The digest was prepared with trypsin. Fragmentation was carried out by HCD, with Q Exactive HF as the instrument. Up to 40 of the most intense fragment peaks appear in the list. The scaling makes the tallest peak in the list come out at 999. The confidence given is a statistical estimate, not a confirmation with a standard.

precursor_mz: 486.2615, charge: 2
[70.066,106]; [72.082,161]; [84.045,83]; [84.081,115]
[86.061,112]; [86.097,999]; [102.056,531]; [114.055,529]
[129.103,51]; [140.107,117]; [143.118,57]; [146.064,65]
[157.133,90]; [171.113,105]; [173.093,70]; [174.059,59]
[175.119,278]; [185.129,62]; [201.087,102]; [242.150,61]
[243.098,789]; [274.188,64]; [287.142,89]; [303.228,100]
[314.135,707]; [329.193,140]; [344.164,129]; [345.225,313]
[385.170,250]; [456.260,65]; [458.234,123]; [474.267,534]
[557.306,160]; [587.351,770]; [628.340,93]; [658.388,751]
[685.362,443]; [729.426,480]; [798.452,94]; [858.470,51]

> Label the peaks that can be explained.
y1 = 175.12, y2 = 274.19, y3 = 345.23, y4 = 474.27, y5 = 587.35, y6 = 658.39, y7 = 729.43, y8 = 858.47, b1 = 114.06, b2 = 243.10, b3 = 314.14, b4 = 385.17, y4-H2O = 456.26, a1 = 86.06, int. AV-CO = 143.12, int. AL-CO = 157.13, int. AV = 171.11, int. EA-CO = 173.09, int. AL = 185.13, int. EA = 201.09, imm(V) = 72.08, imm(E-H2O) = 84.05, imm(L/I) = 86.10, imm(E) = 102.06

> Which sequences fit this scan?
{"[Acetyl]-AEAALEAVR": "almost certain"}